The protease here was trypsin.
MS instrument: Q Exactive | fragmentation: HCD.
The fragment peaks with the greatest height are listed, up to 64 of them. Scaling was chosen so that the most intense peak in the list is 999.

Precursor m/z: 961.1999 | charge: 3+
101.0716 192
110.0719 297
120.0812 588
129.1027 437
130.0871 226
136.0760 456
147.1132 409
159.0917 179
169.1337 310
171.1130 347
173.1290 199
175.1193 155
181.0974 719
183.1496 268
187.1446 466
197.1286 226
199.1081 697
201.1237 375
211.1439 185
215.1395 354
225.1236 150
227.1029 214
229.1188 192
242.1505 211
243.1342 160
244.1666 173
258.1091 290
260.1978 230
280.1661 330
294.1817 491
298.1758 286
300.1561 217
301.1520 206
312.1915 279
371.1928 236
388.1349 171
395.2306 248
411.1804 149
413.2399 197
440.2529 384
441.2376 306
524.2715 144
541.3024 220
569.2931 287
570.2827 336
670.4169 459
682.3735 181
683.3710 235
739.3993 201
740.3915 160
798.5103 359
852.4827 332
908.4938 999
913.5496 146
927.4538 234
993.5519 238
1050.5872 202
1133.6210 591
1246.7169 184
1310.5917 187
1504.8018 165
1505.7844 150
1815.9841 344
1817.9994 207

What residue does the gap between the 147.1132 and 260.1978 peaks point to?
The observed gap, 113.0846, agrees with the residue mass of leucine or isoleucine (L/I), 113.0841.

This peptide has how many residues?
Length: 26 residues.

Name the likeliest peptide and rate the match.
1. ITPTLQELGIPTIEELGYDKPELALK - 99%

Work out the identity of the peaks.
Imm-Q	101.07
y1-H2O+	129.10
y1-NH3+	130.09
Imm-Y	136.08
y1+	147.11
a2+	187.14
b2-H2O+	197.13
b2+	215.14
y2+	260.20
b3-H2O+	294.18
int(TPT)	300.16
b3+	312.19
int(LQE)	371.19
b4-H2O+	395.23
b4+	413.24
int(PTLQ)	440.25
int(PTIE)	441.24
int(PTLQE)	569.29
int(PTIEE)	570.28
y6+	670.42
y7+	798.51
y16++	908.49
y8+	913.55
y18++	993.55
y10+	1133.62
y11+	1246.72
y13+	1504.80
y16+	1815.98

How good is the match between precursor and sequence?
Calculated m/z 961.1985 implies an error of +1.5 ppm.

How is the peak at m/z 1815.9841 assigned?
The peak at m/z 1815.9841 belongs to y16+, i.e. the last 16 residues (PTIEELGYDKPELALK), charge 1+.

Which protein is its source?
Cytochrome c oxidase subunit 5A, mitochondrial (COX5A, Q94514), residues 119 to 144.